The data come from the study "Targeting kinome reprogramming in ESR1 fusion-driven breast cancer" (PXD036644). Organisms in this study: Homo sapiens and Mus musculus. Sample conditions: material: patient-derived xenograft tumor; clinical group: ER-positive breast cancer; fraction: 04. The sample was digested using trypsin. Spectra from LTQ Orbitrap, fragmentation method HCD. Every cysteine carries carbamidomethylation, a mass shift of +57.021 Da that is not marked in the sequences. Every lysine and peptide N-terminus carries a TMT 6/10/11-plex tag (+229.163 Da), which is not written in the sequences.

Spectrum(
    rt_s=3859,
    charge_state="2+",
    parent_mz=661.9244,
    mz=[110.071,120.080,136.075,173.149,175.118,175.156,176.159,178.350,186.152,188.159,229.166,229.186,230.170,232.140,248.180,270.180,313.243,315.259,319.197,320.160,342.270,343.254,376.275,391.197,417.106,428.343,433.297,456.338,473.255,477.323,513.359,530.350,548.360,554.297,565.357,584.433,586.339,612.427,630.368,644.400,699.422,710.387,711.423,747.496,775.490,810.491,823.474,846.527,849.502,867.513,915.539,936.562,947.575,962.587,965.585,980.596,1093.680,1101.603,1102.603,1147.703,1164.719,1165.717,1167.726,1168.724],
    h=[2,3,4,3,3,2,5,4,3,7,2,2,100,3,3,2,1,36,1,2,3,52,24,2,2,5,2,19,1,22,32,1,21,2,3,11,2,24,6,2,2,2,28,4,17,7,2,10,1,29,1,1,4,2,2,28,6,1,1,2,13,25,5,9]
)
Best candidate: IIGVYATK [0.99]
Mods: only the fixed ones
Precursor mass error: -2.5 ppm
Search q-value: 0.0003
Measured neutral mass: 1321.834 Da
Peak annotations: 230.17 [cleaved tag]; 343.25 [b1+]; 315.26 [a1+]; 513.36 [b3+]; 867.51 [y6+]; 980.60 [y7+]; 711.42 [y4+]; 376.28 [y1+]; 612.43 [b4+]; 477.32 [y2+]; 548.36 [y3+]; 456.34 [b2+]; 775.49 [b5+]; 584.43 [a4+]; 846.53 [b6+]; 810.49 [y5+]; 428.34 [a2+]; 947.58 [b7+]; 747.50 [a5+]; 136.08 [immonium Y]; 320.16 [internal GVY]; 270.18 [internal IGV]; 962.59 [y7-H2O+]; 391.20 [internal GVYA]; 849.50 [y6-H2O+]; 530.35 [y3-H2O+]